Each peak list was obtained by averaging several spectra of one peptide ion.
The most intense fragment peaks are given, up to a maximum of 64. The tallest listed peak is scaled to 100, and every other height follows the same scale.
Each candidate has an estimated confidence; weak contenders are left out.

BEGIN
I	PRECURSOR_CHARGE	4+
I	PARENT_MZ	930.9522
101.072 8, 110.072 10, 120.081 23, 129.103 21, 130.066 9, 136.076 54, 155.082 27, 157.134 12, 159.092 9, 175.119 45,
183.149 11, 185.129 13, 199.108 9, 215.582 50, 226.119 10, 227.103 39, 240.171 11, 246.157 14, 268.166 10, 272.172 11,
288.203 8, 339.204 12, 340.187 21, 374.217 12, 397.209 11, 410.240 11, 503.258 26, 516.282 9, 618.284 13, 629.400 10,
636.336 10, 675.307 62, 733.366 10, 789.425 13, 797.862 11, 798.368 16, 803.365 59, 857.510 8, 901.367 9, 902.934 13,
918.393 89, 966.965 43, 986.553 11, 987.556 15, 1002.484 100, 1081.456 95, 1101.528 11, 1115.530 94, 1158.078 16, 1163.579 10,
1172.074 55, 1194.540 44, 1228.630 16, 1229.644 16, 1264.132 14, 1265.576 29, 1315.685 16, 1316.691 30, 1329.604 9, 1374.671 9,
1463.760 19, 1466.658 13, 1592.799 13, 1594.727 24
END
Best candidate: GFAWLYQHYYHQPLQAPEIIALYDQGDEQAR (confidence 0.65); else FAWLYQH[Carbamidomethyl]YYHQPLQAPEIIALYDQGDEQAR (confidence 0.15); else FAWLYQHYYH[Carbamidomethyl]QPLQAPEIIALYDQGDEQAR (confidence 0.05)
Assignments for the leading candidate: 101.072: imm(Q) | 110.072: imm(H) | 120.081: imm(F) | 136.076: imm(Y) | 157.134: internal IA-CO | 159.092: imm(W) | 175.119: y1 | 185.129: internal IA | 199.108: internal PE-CO | 226.119: internal QP | 227.103: internal PE | 246.157: y2 | 339.204: internal QPL | 340.187: internal PEI | 374.217: y3 | 410.240: internal PLQA | 503.258: y4 | 618.284: y5 | 636.336: internal PLQAPE | 675.307: y6 | 797.862: b12²⁺ | 798.368: b12²⁺ isotope | 803.365: y7 | 901.367: y8-NH3 | 902.934: b14²⁺ | 918.393: y8 | 966.965: b15²⁺ | 1002.484: b16²⁺ | 1081.456: y9 | 1115.530: b18²⁺ | 1172.074: b19²⁺ | 1194.540: y10 | 1264.132: b21²⁺ | 1265.576: y11 | 1329.604: b10 | 1466.658: b11 | 1594.727: b12

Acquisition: The specimen is from Escherichia coli. MS/MS fragmentation: HCD.